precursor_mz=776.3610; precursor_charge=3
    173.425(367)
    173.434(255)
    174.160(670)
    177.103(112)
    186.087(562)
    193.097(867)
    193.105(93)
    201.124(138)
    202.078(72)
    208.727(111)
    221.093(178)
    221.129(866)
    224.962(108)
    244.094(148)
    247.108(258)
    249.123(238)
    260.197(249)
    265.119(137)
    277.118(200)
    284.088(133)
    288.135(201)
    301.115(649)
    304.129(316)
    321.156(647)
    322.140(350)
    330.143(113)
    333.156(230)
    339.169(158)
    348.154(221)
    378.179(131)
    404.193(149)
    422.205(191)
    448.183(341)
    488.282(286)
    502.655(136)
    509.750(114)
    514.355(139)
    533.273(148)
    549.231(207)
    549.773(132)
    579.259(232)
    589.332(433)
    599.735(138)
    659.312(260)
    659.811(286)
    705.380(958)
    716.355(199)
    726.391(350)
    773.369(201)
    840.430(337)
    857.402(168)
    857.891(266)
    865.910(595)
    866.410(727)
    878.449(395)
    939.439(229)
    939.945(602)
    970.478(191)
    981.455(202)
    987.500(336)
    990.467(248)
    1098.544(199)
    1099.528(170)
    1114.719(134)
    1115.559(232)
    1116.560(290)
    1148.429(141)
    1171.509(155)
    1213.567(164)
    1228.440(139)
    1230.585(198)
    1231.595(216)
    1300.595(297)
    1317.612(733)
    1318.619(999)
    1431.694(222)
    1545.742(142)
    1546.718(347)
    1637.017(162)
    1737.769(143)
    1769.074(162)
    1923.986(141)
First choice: GAGYTFGQDISDQFNHTNNLK, firm, 99%
Modified residues: none; Theoretical neutral mass: 2326.0614 Da; Share of listed intensity explained: 48%; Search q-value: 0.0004; Observed mass: 2326.061 Da
Fragment assignments: 1318.619 -> y11 13C, 1317.612 -> y11, 866.410 -> y15(2+) 13C, 301.115 -> int. GQD, 865.910 -> y15(2+), 186.087 -> b3, 589.332 -> y5, 726.391 -> y6, 322.140 -> int. GYT, 448.183 -> int. FGQD, 840.430 -> y7, 987.500 -> y8, 304.129 -> int. GYT-18, 1300.595 -> y11-17, 1116.560 -> y9 13C, 659.811 -> y11(2+) 13C, 488.282 -> y4, 659.312 -> y11(2+), 260.197 -> y2, 579.259 -> b6-18, 1115.559 -> y9, 333.156 -> int. FGQ, 939.439 -> y16(2+), 1231.595 -> y10 13C, 981.455 -> y17-17(2+), 773.369 -> y13(2+), 1098.544 -> y9-17, 1230.585 -> y10, 970.478 -> y8-17, 857.402 -> y15-17(2+), 1213.567 -> y10-17, 1545.742 -> y13, 549.773 -> y9-17(2+), 330.143 -> int. TNN

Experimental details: For digestion, trypsin was used. Acquisition: HCD on Orbitrap Fusion.